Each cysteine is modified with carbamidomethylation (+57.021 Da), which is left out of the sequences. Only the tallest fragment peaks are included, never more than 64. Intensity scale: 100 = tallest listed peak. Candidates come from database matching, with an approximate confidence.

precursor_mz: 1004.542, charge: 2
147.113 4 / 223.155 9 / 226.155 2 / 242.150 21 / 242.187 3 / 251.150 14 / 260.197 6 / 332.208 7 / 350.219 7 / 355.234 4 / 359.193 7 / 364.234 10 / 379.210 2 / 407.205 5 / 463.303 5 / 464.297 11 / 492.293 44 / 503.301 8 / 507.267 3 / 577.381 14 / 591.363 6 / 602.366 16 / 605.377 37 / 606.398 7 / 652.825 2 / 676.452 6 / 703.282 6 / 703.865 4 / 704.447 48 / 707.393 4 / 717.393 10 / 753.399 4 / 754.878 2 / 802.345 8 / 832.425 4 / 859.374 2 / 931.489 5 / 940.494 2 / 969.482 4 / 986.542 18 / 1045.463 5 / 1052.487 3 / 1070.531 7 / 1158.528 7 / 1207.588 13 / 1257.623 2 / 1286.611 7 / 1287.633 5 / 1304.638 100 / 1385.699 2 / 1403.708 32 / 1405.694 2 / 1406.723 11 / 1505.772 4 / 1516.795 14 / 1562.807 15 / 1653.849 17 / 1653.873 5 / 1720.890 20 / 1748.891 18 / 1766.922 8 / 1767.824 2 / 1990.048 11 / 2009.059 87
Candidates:
- LQIHIVPHTHDDVGWLK: secure
Modified residues: none; Molecular formula: C93H142N26O24; Theoretical neutral mass: 2007.0690 Da; Matched intensity: 73%; Backbone bonds with an ion: 15 of 16; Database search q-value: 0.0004; Organism: Nematostella vectensis; Neutral mass: 2007.069 Da; Order not shown by the fragments: L1-Q2
Fragment matches:
147.113: y1
223.155: int. IH-CO
242.150: b2
242.187: y2-H2O
251.150: int. IH
260.197: y2
350.219: int. HIV
355.234: b3
364.234: int. IHI
379.210: int. QIH
463.303: int. IHIV
464.297: a4
492.293: b4
503.301: y4
577.381: a5
602.366: y5
605.377: b5
652.825: y11^2
676.452: a6
703.282: int. PHTHDD
703.865: b12^2
704.447: b6
717.393: y6
753.399: b13^2
832.425: y7
931.489: b16^2
969.482: y8
1070.531: y9
1207.588: y10
1304.638: y11
1385.699: y12-H2O
1403.708: y12
1406.723: b12
1505.772: b13
1516.795: y13
1562.807: b14
1653.849: y14
1720.890: a15
1748.891: b15
1766.922: y15

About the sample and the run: The sample comes from Nematostella vectensis. The sample was digested using trypsin. The mass spectrometer was Q Exactive. Where isotope peaks gave a fragment's charge, it was converted to its singly charged m/z.